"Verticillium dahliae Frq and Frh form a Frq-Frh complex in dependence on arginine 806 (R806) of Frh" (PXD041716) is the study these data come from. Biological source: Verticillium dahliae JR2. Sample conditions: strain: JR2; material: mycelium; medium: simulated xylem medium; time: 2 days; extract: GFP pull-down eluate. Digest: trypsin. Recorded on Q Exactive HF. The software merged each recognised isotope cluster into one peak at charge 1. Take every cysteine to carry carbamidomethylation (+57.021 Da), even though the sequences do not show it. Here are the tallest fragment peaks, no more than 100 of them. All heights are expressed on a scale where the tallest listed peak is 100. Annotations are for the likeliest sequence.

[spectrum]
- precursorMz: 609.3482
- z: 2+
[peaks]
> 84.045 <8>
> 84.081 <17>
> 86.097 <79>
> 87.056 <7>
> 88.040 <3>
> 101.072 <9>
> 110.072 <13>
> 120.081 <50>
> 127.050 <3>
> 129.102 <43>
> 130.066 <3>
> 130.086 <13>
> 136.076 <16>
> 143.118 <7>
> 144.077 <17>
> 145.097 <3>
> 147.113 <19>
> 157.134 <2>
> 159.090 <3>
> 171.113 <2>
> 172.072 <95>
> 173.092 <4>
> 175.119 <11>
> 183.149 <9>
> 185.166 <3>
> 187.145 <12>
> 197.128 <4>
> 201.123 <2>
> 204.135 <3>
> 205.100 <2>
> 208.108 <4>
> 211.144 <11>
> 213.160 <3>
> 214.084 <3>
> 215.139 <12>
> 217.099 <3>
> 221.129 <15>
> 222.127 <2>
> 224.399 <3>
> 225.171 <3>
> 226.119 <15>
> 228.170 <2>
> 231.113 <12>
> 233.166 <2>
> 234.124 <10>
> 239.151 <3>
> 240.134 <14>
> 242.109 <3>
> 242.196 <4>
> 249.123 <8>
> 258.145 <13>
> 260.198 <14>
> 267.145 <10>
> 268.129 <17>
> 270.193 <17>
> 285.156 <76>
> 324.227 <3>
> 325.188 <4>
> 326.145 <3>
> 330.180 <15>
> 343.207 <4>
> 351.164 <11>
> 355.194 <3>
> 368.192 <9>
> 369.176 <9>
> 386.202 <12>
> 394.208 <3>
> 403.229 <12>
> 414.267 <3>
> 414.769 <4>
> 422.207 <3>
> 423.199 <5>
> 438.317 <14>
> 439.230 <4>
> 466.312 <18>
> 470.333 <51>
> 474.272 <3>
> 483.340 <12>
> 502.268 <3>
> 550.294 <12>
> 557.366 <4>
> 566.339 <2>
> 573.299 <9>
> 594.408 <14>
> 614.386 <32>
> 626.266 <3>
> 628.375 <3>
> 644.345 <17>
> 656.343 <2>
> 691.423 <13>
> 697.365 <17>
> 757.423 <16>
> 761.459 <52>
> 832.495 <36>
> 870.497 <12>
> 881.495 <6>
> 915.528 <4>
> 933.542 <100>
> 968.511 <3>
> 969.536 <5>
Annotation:
m/z 84.081: K-NH3 immonium
m/z 86.097: L/I immonium
m/z 87.056: a1
m/z 120.081: F immonium
m/z 129.102: y1-H2O
m/z 130.086: y1-NH3
m/z 143.118: internal-GI-CO
m/z 144.077: a2
m/z 145.097: internal-TA-CO
m/z 147.113: y1
m/z 171.113: internal-GI
m/z 172.072: b2
m/z 173.092: internal-TA
m/z 183.149: internal-PI-CO
m/z 187.145: internal-IT-CO
m/z 197.128: internal-IT-H2O
m/z 211.144: internal-PI
m/z 215.139: internal-IT
m/z 260.198: y2
m/z 267.145: b3-H2O
m/z 268.129: b3-NH3
m/z 285.156: b3
m/z 324.227: internal-PII
m/z 368.192: b4-H2O
m/z 369.176: b4-NH3
m/z 386.202: b4
m/z 439.230: b5-H2O
m/z 470.333: y4
m/z 557.366: y5
m/z 614.386: y6
m/z 761.459: y7
m/z 832.495: y8
m/z 915.528: y9-H2O
m/z 933.542: y9
Best match: NGITAFGSPIIK, probability 0.99
Mods: none | Chemical formula: C56H92N14O16 | Error: +0.2 ppm | Explained intensity: 64% | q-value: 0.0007 | Protein match: Ornithine aminotransferase (BJF96_g1823, A0A2J8F4Y4) | Species: Verticillium dahliae | Neutral mass: 1216.682 Da | Order not fixed by the main ion series: N1-G2, P9-I10